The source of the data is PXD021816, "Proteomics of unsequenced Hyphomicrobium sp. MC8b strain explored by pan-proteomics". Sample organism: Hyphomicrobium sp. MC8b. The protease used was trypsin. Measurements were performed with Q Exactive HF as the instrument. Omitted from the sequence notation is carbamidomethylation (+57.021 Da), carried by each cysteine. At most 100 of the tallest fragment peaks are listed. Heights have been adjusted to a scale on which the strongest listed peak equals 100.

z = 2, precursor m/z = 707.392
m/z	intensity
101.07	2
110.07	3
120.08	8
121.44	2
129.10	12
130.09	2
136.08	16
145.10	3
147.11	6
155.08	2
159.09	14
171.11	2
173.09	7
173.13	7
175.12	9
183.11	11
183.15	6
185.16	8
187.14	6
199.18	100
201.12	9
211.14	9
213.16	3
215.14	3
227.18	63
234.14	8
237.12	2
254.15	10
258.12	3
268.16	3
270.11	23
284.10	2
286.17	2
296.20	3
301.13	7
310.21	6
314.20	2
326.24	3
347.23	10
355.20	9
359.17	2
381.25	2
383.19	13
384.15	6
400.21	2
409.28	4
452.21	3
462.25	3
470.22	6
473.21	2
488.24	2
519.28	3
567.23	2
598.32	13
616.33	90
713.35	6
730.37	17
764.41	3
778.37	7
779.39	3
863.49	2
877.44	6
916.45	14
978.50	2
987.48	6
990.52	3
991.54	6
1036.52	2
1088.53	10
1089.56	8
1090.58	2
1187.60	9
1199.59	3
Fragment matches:
y1-H2O 129.10
y1-NH3 130.09
internal TA-CO 145.10
y1 147.11
internal PG 155.08
imm(W) 159.09
internal TA 173.09
internal VT-CO 173.13
internal VT-H2O 183.11
internal IV-CO 185.16
a2 199.18
internal VT 201.12
internal IV 213.16
b2 227.18
y2 234.14
internal AW 258.12
internal PGD 270.11
internal IVT-H2O 296.20
internal WN 301.13
internal IVT 314.20
b3 326.24
y3 347.23
internal TAW 359.17
internal NPGD 384.15
b4-H2O 409.28
y4 462.25
internal PGDLS 470.22
internal TAWN 473.21
y5 519.28
y6-H2O 598.32
y6 616.33
y7-NH3 713.35
y7 730.37
y8 916.45
y9 987.48
y10 1088.53
y11 1187.60
Likeliest peptide: IIVTAWNPGDLSK
Assignment confidence: near certain, 99%
Close rivals: none in contention
Explained intensity: 74%; Bonds covered: 11 of 12; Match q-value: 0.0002; From protein: Thymidylate synthase (thyA, A0A1I7NPR2); Position in protein: 128-140; Measured neutral mass: 1412.769 Da